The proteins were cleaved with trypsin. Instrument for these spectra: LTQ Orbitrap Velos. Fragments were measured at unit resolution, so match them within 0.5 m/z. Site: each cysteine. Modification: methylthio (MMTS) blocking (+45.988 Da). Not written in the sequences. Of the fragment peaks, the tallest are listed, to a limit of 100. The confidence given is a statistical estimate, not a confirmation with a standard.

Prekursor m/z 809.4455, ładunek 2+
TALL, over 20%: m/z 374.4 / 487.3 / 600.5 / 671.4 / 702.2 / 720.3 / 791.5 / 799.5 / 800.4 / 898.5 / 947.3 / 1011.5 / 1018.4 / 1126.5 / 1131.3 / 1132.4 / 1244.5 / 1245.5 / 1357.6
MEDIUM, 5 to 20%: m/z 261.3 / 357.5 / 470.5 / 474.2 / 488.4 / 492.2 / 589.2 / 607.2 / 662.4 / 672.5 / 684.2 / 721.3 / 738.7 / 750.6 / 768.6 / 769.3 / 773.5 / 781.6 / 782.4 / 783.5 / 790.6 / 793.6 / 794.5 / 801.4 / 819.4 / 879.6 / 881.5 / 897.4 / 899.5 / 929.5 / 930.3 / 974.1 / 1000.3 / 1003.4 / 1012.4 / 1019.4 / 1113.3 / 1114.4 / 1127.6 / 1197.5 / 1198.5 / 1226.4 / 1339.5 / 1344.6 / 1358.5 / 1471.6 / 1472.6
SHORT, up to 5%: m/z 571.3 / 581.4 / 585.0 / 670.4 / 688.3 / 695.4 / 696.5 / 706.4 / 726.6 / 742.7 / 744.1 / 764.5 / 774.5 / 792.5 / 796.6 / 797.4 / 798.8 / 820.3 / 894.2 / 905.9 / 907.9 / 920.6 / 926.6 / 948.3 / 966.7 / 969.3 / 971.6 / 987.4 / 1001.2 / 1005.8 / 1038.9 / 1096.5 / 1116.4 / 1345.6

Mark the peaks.
- y2, 261.3
- y3, 374.4
- y4, 487.3
- y5, 600.5
- y6, 671.4
- y7, 799.5
- y8, 898.5
- y9, 1011.5
- y10, 1126.5
- y11, 1197.5
- y12, 1344.6
- b5, 492.2
- b6, 607.2
- b7, 720.3
- b8, 819.4
- b9, 947.3
- b10, 1018.4
- b11, 1131.3
- b12, 1244.5
- b13, 1357.6
- b14, 1471.6
- y7-NH3, 782.4
- y8-NH3, 881.5
- b5-H2O, 474.2
- b6-H2O, 589.2
- b7-H2O, 702.2
- b9-H2O, 929.5
- b10-H2O, 1000.3
- b13-H2O, 1339.5
- y4 M+1, 488.4
- y6 M+1, 672.5
- b7 M+1, 721.3
- b8 M+1, 820.3
- y8 M+1, 899.5
- b9 M+1, 948.3
- b10-H2O M+1, 1001.2
- y9 M+1, 1012.4
- b10 M+1, 1019.4
- y10 M+1, 1127.6
- b11 M+1, 1132.4
- y11 M+1, 1198.5
- b12 M+1, 1245.5
- y12 M+1, 1345.6
- b13 M+1, 1358.5
- b14 M+1, 1472.6

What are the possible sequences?
GSEFADLVQAIILNK
Confidence: firm, 99%
Competing matches: nothing close

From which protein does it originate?
3-hydroxyacyl-CoA dehydrogenase type-2 (BEMITA_LOCUS2144, A0A9P0A2A0), residues 224 to 238.

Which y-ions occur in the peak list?
y2, y3, y4, y5, y6, y7, y8, y9, y10, y11 and y12.

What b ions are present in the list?
b5, b6, b7, b8, b9, b10, b11, b12, b13 and b14.

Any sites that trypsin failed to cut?
None present.